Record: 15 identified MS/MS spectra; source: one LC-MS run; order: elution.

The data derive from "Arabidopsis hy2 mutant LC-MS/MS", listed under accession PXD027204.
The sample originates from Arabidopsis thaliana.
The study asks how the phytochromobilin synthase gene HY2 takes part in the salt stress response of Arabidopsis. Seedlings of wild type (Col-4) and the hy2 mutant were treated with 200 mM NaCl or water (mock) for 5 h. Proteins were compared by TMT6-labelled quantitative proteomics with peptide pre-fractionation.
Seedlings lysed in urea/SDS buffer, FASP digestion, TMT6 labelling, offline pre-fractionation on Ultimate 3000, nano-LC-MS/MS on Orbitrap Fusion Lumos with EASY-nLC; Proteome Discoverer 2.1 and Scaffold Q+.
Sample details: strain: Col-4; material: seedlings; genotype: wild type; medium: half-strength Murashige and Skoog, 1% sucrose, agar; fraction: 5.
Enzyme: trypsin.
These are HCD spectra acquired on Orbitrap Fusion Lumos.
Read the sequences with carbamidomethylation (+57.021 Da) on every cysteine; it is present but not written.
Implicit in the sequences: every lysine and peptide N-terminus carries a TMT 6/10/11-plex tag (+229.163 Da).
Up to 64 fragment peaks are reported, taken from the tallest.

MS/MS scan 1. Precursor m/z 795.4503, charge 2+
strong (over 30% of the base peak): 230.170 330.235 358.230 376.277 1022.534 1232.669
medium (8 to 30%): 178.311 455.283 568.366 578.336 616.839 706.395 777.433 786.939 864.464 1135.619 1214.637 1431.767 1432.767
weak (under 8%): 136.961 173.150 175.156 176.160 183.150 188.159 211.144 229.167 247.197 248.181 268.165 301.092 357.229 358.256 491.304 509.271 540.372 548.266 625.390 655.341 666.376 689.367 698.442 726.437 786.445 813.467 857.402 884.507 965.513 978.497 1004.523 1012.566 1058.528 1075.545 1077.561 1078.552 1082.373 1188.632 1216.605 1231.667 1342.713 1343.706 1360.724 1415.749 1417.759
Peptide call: QPIGTSAQSDK
Confidence: 0.99
Modifications: only the fixed ones | Chemical formula: C62[13C]8H118N16[15N]2O23 | Calculated mass: 1588.8826 Da | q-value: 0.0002 | Observed mass: 1588.886 Da
Fragment ions:
* 376.277 = y1 +K
* 491.304 = y2 +D
* 578.336 = y3 +S
* 706.395 = y4 +Q
* 777.433 = y5 +A
* 864.464 = y6 +S
* 965.513 = y7 +T
* 1022.534 = y8 +G
* 1135.619 = y9 +I
* 1232.669 = y10 +P
* 616.839 = y10^2+
* 358.230 = b1 +Q
* 455.283 = b2 +P
* 568.366 = b3 +I
* 625.390 = b4 +G
* 726.437 = b5 +T
* 813.467 = b6 +S
* 884.507 = b7 +A
* 1012.566 = b8 +Q
* 689.367 = y4-17
* 1004.523 = y8-18
* 330.235 = a1
* 540.372 = a3
* 698.442 = a5
* 786.445 = prec-18^2+
* 786.939 = prec-17^2+
* 183.150 = internal PI-28
* 211.144 = internal PI
* 268.165 = internal PIG
* 230.170 = whole tag

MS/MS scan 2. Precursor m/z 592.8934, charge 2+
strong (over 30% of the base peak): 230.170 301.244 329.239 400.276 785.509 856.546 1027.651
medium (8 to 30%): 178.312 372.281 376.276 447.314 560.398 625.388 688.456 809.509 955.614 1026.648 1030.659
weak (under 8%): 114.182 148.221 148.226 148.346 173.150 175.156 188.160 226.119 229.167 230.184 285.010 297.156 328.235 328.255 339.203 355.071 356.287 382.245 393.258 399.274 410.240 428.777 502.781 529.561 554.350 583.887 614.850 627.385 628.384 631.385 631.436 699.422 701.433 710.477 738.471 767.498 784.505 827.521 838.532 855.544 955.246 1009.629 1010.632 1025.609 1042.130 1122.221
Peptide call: VAPGALAK
Confidence: 0.99
Modifications: only the fixed ones | Chemical formula: C49[13C]8H99N11[15N]2O13 | Calculated mass: 1183.7694 Da | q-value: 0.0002 | Observed mass: 1183.772 Da
Fragment ions:
* 376.276 = y1 +K
* 447.314 = y2 +A
* 560.398 = y3 +L
* 631.436 = y4 +A
* 688.456 = y5 +G
* 785.509 = y6 +P
* 393.258 = y6^2+
* 856.546 = y7 +A
* 428.777 = y7^2+
* 329.239 = b1 +V
* 400.276 = b2 +A
* 554.350 = b4 +PG
* 625.388 = b5 +A
* 738.471 = b6 +L
* 809.509 = b7 +A
* 301.244 = a1
* 372.281 = a2
* 710.477 = a6
* 583.887 = prec-18^2+
* 226.119 = internal APG
* 297.156 = internal APGA
* 339.203 = internal PGAL
* 410.240 = internal PGALA
* 230.170 = whole tag

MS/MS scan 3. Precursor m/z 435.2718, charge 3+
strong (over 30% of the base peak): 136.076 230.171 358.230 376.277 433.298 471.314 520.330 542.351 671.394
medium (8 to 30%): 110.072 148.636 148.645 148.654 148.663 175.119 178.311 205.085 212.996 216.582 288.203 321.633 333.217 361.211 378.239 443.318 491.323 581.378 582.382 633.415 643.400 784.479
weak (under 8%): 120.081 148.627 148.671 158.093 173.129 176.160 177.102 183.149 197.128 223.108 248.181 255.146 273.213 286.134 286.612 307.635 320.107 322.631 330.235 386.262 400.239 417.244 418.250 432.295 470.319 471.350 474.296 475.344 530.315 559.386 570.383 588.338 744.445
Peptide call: QLAELSGK
Confidence: 0.99
Modifications: only the fixed ones | Chemical formula: C52[13C]8H104N12[15N]2O17 | Calculated mass: 1302.7913 Da | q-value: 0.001 | Observed mass: 1302.794 Da
Fragment ions:
* 376.277 = y1 +K
* 433.298 = y2 +G
* 520.330 = y3 +S
* 633.415 = y4 +L
* 358.230 = b1 +Q
* 471.314 = b2 +L
* 542.351 = b3 +A
* 671.394 = b4 +E
* 784.479 = b5 +L
* 744.445 = y5-18
* 330.235 = a1
* 443.318 = a2
* 643.400 = a4
* 230.171 = whole tag

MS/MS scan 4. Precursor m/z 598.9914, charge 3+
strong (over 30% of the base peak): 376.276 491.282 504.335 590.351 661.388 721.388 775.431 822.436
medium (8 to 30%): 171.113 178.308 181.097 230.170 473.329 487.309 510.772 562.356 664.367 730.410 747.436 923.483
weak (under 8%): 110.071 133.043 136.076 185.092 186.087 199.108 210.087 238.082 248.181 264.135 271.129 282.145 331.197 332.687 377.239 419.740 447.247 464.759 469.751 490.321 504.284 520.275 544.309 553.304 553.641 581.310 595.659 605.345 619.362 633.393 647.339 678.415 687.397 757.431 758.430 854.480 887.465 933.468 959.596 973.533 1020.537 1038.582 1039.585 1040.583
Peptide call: FNVANPTTGCQK
Confidence: 0.99
Modifications: only the fixed ones | Chemical formula: C72[13C]8H129N19[15N]2O23S | Calculated mass: 1793.9500 Da | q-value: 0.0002 | Observed mass: 1793.952 Da
Fragment ions:
* 376.276 = y1 +K
* 504.335 = y2 +Q
* 664.367 = y3 +C
* 332.687 = y3^2+
* 721.388 = y4 +G
* 822.436 = y5 +T
* 923.483 = y6 +T
* 1020.537 = y7 +P
* 510.772 = y7^2+
* 377.239 = b1 +F
* 491.282 = b2 +N
* 590.351 = b3 +V
* 661.388 = b4 +A
* 775.431 = b5 +N
* 973.533 = b7 +PT
* 487.309 = y2-17
* 647.339 = y3-17
* 854.480 = b6-18
* 562.356 = a3
* 633.393 = a4
* 747.436 = a5
* 171.113 = internal VA
* 181.097 = internal PT-18
* 186.087 = internal AN
* 199.108 = internal PT
* 133.043 = Imm-C(cam)
* 230.170 = whole tag

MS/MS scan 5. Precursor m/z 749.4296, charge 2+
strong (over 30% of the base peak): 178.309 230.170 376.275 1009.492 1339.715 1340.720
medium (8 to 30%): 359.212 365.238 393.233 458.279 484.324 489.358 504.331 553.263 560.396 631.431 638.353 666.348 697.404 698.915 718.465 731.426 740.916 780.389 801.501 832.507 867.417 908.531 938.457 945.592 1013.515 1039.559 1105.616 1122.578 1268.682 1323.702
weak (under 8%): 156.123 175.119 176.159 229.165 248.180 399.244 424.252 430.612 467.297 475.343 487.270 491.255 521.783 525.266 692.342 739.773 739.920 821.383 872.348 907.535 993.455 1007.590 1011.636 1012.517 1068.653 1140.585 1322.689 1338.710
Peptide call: YCLNSAALK
Confidence: 0.99
Modifications: only the fixed ones | Chemical formula: C61[13C]8H114N14[15N]2O18S | Calculated mass: 1496.8427 Da | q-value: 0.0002 | Observed mass: 1496.845 Da
Fragment ions:
* 376.275 = y1 +K
* 489.358 = y2 +L
* 560.396 = y3 +A
* 631.431 = y4 +A
* 718.465 = y5 +S
* 832.507 = y6 +N
* 945.592 = y7 +L
* 1105.616 = y8 +C
* 393.233 = b1 +Y
* 553.263 = b2 +C
* 666.348 = b3 +L
* 780.389 = b4 +N
* 867.417 = b5 +S
* 938.457 = b6 +A
* 1009.492 = b7 +A
* 1122.578 = b8 +L
* 365.238 = a1
* 525.266 = a2
* 638.353 = a3
* 740.916 = prec-17^2+
* 230.170 = whole tag

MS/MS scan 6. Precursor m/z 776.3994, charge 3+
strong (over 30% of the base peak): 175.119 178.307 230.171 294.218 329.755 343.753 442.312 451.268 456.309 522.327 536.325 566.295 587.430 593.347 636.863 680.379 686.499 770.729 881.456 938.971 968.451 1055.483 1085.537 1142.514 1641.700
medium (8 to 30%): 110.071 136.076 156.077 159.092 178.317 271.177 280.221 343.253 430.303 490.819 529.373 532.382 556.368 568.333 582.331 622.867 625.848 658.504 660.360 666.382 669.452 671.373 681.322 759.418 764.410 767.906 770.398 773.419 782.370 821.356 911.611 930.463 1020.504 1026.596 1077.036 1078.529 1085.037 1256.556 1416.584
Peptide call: KVPQCNSSWTDDYIR
Confidence: 0.99
Modifications: only the fixed ones | Chemical formula: C96[13C]8H161N25[15N]2O31S | Calculated mass: 2326.1782 Da | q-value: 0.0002 | Observed mass: 2326.176 Da
Fragment ions:
* 175.119 = y1 +R
* 451.268 = y3 +YI
* 566.295 = y4 +D
* 681.322 = y5 +D
* 782.370 = y6 +T
* 968.451 = y7 +W
* 1055.483 = y8 +S
* 1142.514 = y9 +S
* 1256.556 = y10 +N
* 1416.584 = y11 +C
* 1641.700 = y13 +PQ
* 821.356 = y13^2+
* 587.430 = b1 +K
* 294.218 = b1^2+
* 686.499 = b2 +V
* 343.753 = b2^2+
* 911.611 = b4 +PQ
* 456.309 = b4^2+
* 536.325 = b5^2+ +C
* 593.347 = b6^2+ +N
* 636.863 = b7^2+ +S
* 680.379 = b8^2+ +S
* 773.419 = b9^2+ +W
* 881.456 = b11^2+ +TD
* 938.971 = b12^2+ +D
* 1020.504 = b13^2+ +Y
* 1077.036 = b14^2+ +I
* 271.177 = y2-17
* 671.373 = b8-18^2+
* 764.410 = b9-18^2+
* 930.463 = b12-17^2+
* 658.504 = a2
* 770.398 = prec-18^3+
* 770.729 = prec-17^3+
* 136.076 = Imm-Y
* 159.092 = Imm-W
* 230.171 = whole tag

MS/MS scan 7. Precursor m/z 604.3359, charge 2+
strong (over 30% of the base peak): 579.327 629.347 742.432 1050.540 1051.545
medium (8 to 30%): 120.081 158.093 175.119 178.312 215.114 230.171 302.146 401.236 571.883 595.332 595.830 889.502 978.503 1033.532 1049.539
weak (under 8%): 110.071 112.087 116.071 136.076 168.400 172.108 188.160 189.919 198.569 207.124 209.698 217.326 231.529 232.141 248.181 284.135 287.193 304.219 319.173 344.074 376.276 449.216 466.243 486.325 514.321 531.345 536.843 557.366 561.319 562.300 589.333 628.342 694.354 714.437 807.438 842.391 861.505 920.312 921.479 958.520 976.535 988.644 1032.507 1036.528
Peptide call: GNLDIFSGR
Confidence: 0.99
Modifications: only the fixed ones | Chemical formula: C50[13C]4H87N14[15N]O16 | Calculated mass: 1206.6560 Da | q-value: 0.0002 | Observed mass: 1206.657 Da
Fragment ions:
* 175.119 = y1 +R
* 232.141 = y2 +G
* 319.173 = y3 +S
* 466.243 = y4 +F
* 579.327 = y5 +I
* 694.354 = y6 +D
* 807.438 = y7 +L
* 921.479 = y8 +N
* 287.193 = b1 +G
* 401.236 = b2 +N
* 514.321 = b3 +L
* 629.347 = b4 +D
* 742.432 = b5 +I
* 889.502 = b6 +F
* 976.535 = b7 +S
* 158.093 = y1-17
* 215.114 = y2-17
* 302.146 = y3-17
* 449.216 = y4-17
* 561.319 = y5-18
* 562.300 = y5-17
* 958.520 = b7-18
* 486.325 = a3
* 714.437 = a5
* 861.505 = a6
* 595.332 = prec-18^2+
* 595.830 = prec-17^2+
* 112.087 = Imm-R-17
* 120.081 = Imm-F
* 230.171 = whole tag

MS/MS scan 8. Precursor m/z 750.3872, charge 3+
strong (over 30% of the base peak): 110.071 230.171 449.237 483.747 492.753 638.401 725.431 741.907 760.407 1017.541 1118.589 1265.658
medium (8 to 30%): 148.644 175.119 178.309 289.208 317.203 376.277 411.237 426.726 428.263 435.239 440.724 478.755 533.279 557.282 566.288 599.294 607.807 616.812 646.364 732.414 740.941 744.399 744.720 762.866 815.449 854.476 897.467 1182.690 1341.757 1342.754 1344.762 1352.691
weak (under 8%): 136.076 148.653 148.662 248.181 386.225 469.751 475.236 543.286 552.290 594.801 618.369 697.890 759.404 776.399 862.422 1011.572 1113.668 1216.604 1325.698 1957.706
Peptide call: SESINHSFTYESPLPVGR
Confidence: 0.99
Modifications: only the fixed ones | Chemical formula: C97[13C]4H154N25[15N]O32 | Calculated mass: 2248.1327 Da | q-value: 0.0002 | Observed mass: 2248.140 Da
Fragment ions:
* 175.119 = y1 +R
* 428.263 = y4 +PVG
* 638.401 = y6 +PL
* 725.431 = y7 +S
* 854.476 = y8 +E
* 1017.541 = y9 +Y
* 1118.589 = y10 +T
* 1265.658 = y11 +F
* 1352.691 = y12 +S
* 317.203 = b1 +S
* 533.279 = b3 +ES
* 646.364 = b4 +I
* 760.407 = b5 +N
* 897.467 = b6 +H
* 449.237 = b6^2+
* 492.753 = b7^2+ +S
* 566.288 = b8^2+ +F
* 616.812 = b9^2+ +T
* 762.866 = b11^2+ +YE
* 411.237 = y4-17
* 440.724 = b6-17^2+
* 483.747 = b7-18^2+
* 557.282 = b8-18^2+
* 607.807 = b9-18^2+
* 289.208 = a1
* 618.369 = a4
* 732.414 = a5
* 744.720 = prec-17^3+
* 110.071 = Imm-H
* 136.076 = Imm-Y
* 230.171 = whole tag

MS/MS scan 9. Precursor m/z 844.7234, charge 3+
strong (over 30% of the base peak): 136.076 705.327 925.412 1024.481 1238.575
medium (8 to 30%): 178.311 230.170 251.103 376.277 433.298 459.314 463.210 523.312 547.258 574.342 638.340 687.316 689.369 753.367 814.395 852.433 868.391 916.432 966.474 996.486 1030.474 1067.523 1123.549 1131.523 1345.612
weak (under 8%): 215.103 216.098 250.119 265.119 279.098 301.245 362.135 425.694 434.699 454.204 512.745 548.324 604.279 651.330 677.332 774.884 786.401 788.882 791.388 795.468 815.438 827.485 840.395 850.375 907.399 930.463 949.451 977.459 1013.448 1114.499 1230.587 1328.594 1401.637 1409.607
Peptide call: DSDGTYGVVDYTNYDDM[+15.9949]K
Confidence: 0.99
Modifications: oxidation on M17 | Chemical formula: C103[13C]8H164N22[15N]2O41S | Calculated mass: 2531.1416 Da | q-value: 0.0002 | Observed mass: 2531.148 Da
Fragment ions:
* 376.277 = y1 +K
* 523.312 = y2 +M[+15.9949]
* 638.340 = y3 +D
* 753.367 = y4 +D
* 916.432 = y5 +Y
* 1030.474 = y6 +N
* 1131.523 = y7 +T
* 1409.607 = y9 +DY
* 547.258 = b3 +DSD
* 604.279 = b4 +G
* 705.327 = b5 +T
* 868.391 = b6 +Y
* 925.412 = b7 +G
* 1024.481 = b8 +V
* 1123.549 = b9 +V
* 1238.575 = b10 +D
* 1401.637 = b11 +Y
* 459.314 = y2-64
* 574.342 = y3-64
* 689.369 = y4-64
* 852.433 = y5-64
* 966.474 = y6-64
* 1013.448 = y6-17
* 1067.523 = y7-64
* 1114.499 = y7-17
* 1230.587 = y8-64
* 1345.612 = y9-64
* 687.316 = b5-18
* 850.375 = b6-18
* 907.399 = b7-18
* 677.332 = a5
* 840.395 = a6
* 996.486 = a8
* 215.103 = internal VD
* 216.098 = internal TN
* 251.103 = internal DY-28
* 265.119 = internal TY
* 279.098 = internal DY
* 136.076 = Imm-Y
* 230.170 = whole tag

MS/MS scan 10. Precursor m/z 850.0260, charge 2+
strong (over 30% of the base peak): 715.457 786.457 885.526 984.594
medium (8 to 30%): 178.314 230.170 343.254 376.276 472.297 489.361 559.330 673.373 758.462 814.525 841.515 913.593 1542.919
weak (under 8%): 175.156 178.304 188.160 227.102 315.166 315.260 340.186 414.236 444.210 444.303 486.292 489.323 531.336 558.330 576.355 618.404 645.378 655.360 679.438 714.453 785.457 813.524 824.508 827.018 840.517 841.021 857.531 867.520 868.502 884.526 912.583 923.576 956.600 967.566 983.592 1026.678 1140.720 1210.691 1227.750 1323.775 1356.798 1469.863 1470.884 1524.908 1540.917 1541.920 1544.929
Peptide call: LESNIVVPEIK
Confidence: 0.99
Modifications: only the fixed ones | Chemical formula: C72[13C]8H137N15[15N]2O22 | Calculated mass: 1698.0333 Da | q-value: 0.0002 | Observed mass: 1698.037 Da
Fragment ions:
* 376.276 = y1 +K
* 489.361 = y2 +I
* 618.404 = y3 +E
* 715.457 = y4 +P
* 814.525 = y5 +V
* 913.593 = y6 +V
* 1026.678 = y7 +I
* 1140.720 = y8 +N
* 1227.750 = y9 +S
* 1356.798 = y10 +E
* 343.254 = b1 +L
* 472.297 = b2 +E
* 559.330 = b3 +S
* 673.373 = b4 +N
* 786.457 = b5 +I
* 885.526 = b6 +V
* 984.594 = b7 +V
* 1210.691 = b9 +PE
* 1323.775 = b10 +I
* 655.360 = b4-18
* 867.520 = b6-18
* 868.502 = b6-17
* 967.566 = b7-17
* 315.260 = a1
* 444.303 = a2
* 531.336 = a3
* 645.378 = a4
* 758.462 = a5
* 857.531 = a6
* 956.600 = a7
* 841.021 = prec-18^2+
* 841.515 = prec-17^2+
* 227.102 = internal PE
* 315.166 = internal SNI
* 340.186 = internal PEI
* 414.236 = internal SNIV
* 444.210 = internal ESNI
* 230.170 = whole tag

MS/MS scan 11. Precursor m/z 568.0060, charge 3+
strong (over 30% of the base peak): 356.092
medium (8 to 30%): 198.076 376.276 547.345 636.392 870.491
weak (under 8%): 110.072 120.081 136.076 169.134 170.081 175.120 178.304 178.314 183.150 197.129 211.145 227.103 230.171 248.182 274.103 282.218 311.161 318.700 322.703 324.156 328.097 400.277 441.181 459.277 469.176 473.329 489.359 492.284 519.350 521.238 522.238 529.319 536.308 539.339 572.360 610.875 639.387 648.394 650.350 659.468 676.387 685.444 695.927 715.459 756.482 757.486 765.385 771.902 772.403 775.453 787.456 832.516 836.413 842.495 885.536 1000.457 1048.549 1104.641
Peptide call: GLFPPEPVPYK
Confidence: 0.99
Modifications: only the fixed ones | Chemical formula: C78[13C]8H130N14[15N]2O19 | Calculated mass: 1700.9907 Da | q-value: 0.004 | Observed mass: 1700.996 Da
Fragment ions:
* 376.276 = y1 +K
* 539.339 = y2 +Y
* 636.392 = y3 +P
* 318.700 = y3^2+
* 832.516 = y5 +PV
* 400.277 = b2 +GL
* 547.345 = b3 +F
* 870.491 = b6 +PPE
* 519.350 = a3
* 842.495 = a6
* 324.156 = internal PPE
* 120.081 = Imm-F
* 136.076 = Imm-Y
* 230.171 = whole tag

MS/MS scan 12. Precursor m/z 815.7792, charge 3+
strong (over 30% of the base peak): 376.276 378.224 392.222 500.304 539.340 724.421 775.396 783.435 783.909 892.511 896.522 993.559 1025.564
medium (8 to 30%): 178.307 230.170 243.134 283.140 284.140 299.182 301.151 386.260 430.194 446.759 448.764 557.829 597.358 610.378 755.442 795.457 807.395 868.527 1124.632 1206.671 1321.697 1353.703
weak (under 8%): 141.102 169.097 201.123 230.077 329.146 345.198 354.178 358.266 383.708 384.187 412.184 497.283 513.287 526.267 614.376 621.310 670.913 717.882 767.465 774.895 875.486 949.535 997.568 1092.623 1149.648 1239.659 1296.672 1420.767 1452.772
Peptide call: GVNPWIEVDGGVTPANAYK
Confidence: 0.99
Modifications: only the fixed ones | Chemical formula: C106[13C]8H175N25[15N]2O32 | Calculated mass: 2444.3106 Da | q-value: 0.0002 | Observed mass: 2444.316 Da
Fragment ions:
* 376.276 = y1 +K
* 539.340 = y2 +Y
* 610.378 = y3 +A
* 724.421 = y4 +N
* 795.457 = y5 +A
* 892.511 = y6 +P
* 446.759 = y6^2+
* 993.559 = y7 +T
* 497.283 = y7^2+
* 1092.623 = y8 +V
* 1149.648 = y9 +G
* 1206.671 = y10 +G
* 1321.697 = y11 +D
* 1420.767 = y12 +V
* 386.260 = b2 +GV
* 500.304 = b3 +N
* 597.358 = b4 +P
* 783.435 = b5 +W
* 896.522 = b6 +I
* 1025.564 = b7 +E
* 1124.632 = b8 +V
* 1239.659 = b9 +D
* 1296.672 = b10 +G
* 1353.703 = b11 +G
* 1452.772 = b12 +V
* 875.486 = y6-17
* 358.266 = a2
* 755.442 = a5
* 868.527 = a6
* 997.568 = a7
* 141.102 = internal PA-28
* 169.097 = internal PA
* 201.123 = internal VT
* 230.077 = internal DGG
* 243.134 = internal IE
* 283.140 = internal PAN
* 284.140 = internal PW
* 329.146 = internal VDGG
* 354.178 = internal PANA
* 384.187 = internal TPAN
* 526.267 = internal PWIE
* 230.170 = whole tag

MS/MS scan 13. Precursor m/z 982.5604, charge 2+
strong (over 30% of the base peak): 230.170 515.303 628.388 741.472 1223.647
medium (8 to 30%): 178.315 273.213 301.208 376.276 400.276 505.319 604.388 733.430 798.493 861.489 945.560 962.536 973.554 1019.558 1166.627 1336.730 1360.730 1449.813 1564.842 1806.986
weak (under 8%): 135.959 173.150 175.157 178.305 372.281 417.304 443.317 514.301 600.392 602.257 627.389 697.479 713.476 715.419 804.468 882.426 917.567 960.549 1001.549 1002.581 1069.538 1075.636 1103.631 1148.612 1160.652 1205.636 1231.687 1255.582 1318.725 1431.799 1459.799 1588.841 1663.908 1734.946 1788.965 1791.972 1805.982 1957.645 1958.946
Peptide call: AVDIIGFGTGAEVEK
Confidence: 0.99
Modifications: only the fixed ones | Chemical formula: C83[13C]8H148N18[15N]2O27 | Calculated mass: 1963.1032 Da | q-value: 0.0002 | Observed mass: 1963.106 Da
Fragment ions:
* 376.276 = y1 +K
* 505.319 = y2 +E
* 604.388 = y3 +V
* 733.430 = y4 +E
* 804.468 = y5 +A
* 861.489 = y6 +G
* 962.536 = y7 +T
* 1019.558 = y8 +G
* 1166.627 = y9 +F
* 1223.647 = y10 +G
* 1336.730 = y11 +I
* 1449.813 = y12 +I
* 1564.842 = y13 +D
* 1663.908 = y14 +V
* 301.208 = b1 +A
* 400.276 = b2 +V
* 515.303 = b3 +D
* 628.388 = b4 +I
* 741.472 = b5 +I
* 798.493 = b6 +G
* 945.560 = b7 +F
* 1002.581 = b8 +G
* 1103.631 = b9 +T
* 1160.652 = b10 +G
* 1231.687 = b11 +A
* 1360.730 = b12 +E
* 1459.799 = b13 +V
* 1588.841 = b14 +E
* 715.419 = y4-18
* 1001.549 = y8-18
* 1148.612 = y9-18
* 1205.636 = y10-18
* 1318.725 = y11-18
* 1431.799 = y12-18
* 273.213 = a1
* 372.281 = a2
* 600.392 = a4
* 713.476 = a5
* 917.567 = a7
* 1075.636 = a9
* 973.554 = prec-18^2+
* 230.170 = whole tag

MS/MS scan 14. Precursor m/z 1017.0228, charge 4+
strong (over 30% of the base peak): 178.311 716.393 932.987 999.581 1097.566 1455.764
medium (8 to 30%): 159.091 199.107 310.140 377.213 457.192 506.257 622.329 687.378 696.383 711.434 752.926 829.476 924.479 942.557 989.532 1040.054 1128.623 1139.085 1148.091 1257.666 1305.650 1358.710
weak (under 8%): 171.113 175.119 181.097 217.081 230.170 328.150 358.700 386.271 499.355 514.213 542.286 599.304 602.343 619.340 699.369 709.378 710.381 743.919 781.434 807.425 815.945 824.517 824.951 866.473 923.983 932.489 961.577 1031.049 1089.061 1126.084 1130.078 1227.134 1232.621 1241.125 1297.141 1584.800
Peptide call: RIPDLHQNTSIGSTDITDTWEPTEEGLLPLETTR
Confidence: 0.99
Modifications: only the fixed ones | Chemical formula: C173[13C]4H283N46[15N]O62 | Calculated mass: 4064.0541 Da | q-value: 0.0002 | Observed mass: 4064.062 Da
Fragment ions:
* 175.119 = y1 +R
* 377.213 = y3 +TT
* 506.257 = y4 +E
* 619.340 = y5 +L
* 716.393 = y6 +P
* 358.700 = y6^2+
* 829.476 = y7 +L
* 942.557 = y8 +L
* 999.581 = y9 +G
* 1128.623 = y10 +E
* 1257.666 = y11 +E
* 1358.710 = y12 +T
* 1455.764 = y13 +P
* 1584.800 = y14 +E
* 386.271 = b1 +R
* 499.355 = b2 +I
* 711.434 = b4 +PD
* 824.517 = b5 +L
* 961.577 = b6 +H
* 602.343 = b8^2+ +QN
* 696.383 = b10^2+ +TS
* 752.926 = b11^2+ +I
* 781.434 = b12^2+ +G
* 824.951 = b13^2+ +S
* 932.987 = b15^2+ +TD
* 622.329 = b15^3+
* 989.532 = b16^2+ +I
* 1040.054 = b17^2+ +T
* 1097.566 = b18^2+ +D
* 1148.091 = b19^2+ +T
* 1241.125 = b20^2+ +W
* 1305.650 = b21^2+ +E
* 699.369 = y6-17
* 687.378 = b10-18^2+
* 743.919 = b11-18^2+
* 815.945 = b13-18^2+
* 866.473 = b14-18^2+
* 923.983 = b15-18^2+
* 924.479 = b15-17^2+
* 1031.049 = b17-18^2+
* 1089.061 = b18-17^2+
* 1139.085 = b19-18^2+
* 1232.621 = b20-17^2+
* 1297.141 = b21-17^2+
* 171.113 = internal IG
* 181.097 = internal PT-18
* 199.107 = internal PT
* 217.081 = internal TD
* 310.140 = internal EPT-18
* 328.150 = internal EPT
* 457.192 = internal EPTE
* 514.213 = internal PTEEG
* 159.091 = Imm-W
* 230.170 = whole tag

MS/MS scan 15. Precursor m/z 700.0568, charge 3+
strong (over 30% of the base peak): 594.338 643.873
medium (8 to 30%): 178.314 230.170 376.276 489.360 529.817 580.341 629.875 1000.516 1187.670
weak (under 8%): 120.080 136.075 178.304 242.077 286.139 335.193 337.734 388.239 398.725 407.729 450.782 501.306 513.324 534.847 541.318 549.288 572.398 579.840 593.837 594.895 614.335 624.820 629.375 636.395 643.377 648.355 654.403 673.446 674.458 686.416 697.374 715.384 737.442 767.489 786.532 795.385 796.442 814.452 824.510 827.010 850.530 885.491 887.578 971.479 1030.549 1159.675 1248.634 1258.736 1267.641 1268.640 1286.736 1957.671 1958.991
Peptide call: ASPETVADFTLTM[+15.9949]LK
Confidence: 0.99
Modifications: oxidation on M13 | Chemical formula: C88[13C]8H158N18[15N]2O29S | Calculated mass: 2097.1433 Da | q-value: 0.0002 | Observed mass: 2097.149 Da
Fragment ions:
* 376.276 = y1 +K
* 489.360 = y2 +L
* 636.395 = y3 +M[+15.9949]
* 737.442 = y4 +T
* 850.530 = y5 +L
* 388.239 = b2 +AS
* 614.335 = b4 +PE
* 715.384 = b5 +T
* 814.452 = b6 +V
* 885.491 = b7 +A
* 1000.516 = b8 +D
* 1248.634 = b10 +FT
* 572.398 = y3-64
* 673.446 = y4-64
* 786.532 = y5-64
* 887.578 = y6-64
* 697.374 = b5-18
* 796.442 = b6-18
* 120.080 = Imm-F
* 230.170 = whole tag